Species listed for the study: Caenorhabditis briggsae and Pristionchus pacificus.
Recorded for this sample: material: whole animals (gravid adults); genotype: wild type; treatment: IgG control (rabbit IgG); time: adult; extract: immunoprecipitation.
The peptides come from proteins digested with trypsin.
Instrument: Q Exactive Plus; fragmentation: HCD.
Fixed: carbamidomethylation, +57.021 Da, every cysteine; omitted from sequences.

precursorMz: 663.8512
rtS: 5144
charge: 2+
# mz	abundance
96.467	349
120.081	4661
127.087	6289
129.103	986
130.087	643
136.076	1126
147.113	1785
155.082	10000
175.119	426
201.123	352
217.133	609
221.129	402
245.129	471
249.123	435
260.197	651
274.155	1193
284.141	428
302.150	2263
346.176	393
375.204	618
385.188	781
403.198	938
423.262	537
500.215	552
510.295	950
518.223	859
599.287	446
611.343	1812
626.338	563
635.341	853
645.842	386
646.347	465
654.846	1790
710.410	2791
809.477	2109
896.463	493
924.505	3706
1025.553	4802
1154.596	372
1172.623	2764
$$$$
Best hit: GPFTDVVTSYLK (99%)
Modifications: none; Chemical formula: C62H95N13O19; Precursor error: +0.9 ppm; Cleavages seen: 11 of 11; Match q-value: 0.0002
Fragment matches:
| m/z | ion |
|---|---|
| 120.08 | F immonium |
| 127.09 | a(2) |
| 129.10 | y(1)-H2O |
| 130.09 | y(1)-NH3 |
| 136.08 | Y immonium |
| 147.11 | y(1) |
| 155.08 | b(2) |
| 201.12 | internal VT |
| 217.13 | internal PF-CO |
| 221.13 | internal FT-CO |
| 245.13 | internal PF |
| 249.12 | internal FT |
| 260.20 | y(2) |
| 274.16 | a(3) |
| 284.14 | b(3)-H2O |
| 302.15 | b(3) |
| 346.18 | internal PFT |
| 375.20 | a(4) |
| 385.19 | b(4)-H2O |
| 403.20 | b(4) |
| 423.26 | y(3) |
| 500.22 | b(5)-H2O |
| 510.30 | y(4) |
| 518.22 | b(5) |
| 599.29 | b(6)-H2O |
| 611.34 | y(5) |
| 626.34 | y(11)-H2O++ |
| 635.34 | y(11)++ |
| 654.85 | precursor-H2O++ |
| 710.41 | y(6) |
| 809.48 | y(7) |
| 924.51 | y(8) |
| 1025.55 | y(9) |
| 1172.62 | y(10) |